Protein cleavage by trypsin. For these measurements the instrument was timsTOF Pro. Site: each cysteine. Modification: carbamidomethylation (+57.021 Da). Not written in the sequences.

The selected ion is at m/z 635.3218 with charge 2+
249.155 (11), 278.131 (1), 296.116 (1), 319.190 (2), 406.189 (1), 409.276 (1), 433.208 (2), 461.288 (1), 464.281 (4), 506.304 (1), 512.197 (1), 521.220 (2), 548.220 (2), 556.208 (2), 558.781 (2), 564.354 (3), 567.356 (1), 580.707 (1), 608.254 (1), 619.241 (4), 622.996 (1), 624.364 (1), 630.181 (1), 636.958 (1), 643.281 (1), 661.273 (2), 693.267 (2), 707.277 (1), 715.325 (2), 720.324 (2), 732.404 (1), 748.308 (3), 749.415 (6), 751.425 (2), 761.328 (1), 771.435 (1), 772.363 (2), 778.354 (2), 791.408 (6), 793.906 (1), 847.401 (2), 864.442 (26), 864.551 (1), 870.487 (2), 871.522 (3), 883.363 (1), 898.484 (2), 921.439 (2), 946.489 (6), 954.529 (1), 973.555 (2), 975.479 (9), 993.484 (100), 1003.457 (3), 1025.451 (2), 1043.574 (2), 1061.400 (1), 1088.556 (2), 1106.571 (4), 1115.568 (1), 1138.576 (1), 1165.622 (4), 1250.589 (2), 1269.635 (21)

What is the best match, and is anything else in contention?
1) YIEDDAVFAVK	0.99

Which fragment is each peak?
464.28 [y4+]; 749.42 [y7+]; 864.44 [y8+]; 993.48 [y9+]; 1106.57 [y10+]; 406.19 [b3+]; 521.22 [b4+]; 707.28 [b6+]; 847.40 [y8-NH3+]; 975.48 [y9-H2O+]; 1088.56 [y10-H2O+]; 249.16 [a2+]; 1269.64 [p+]; 433.21 [int(DAVF)]

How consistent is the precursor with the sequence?
Since the calculated m/z is 635.3217, the error works out to +0.1 ppm.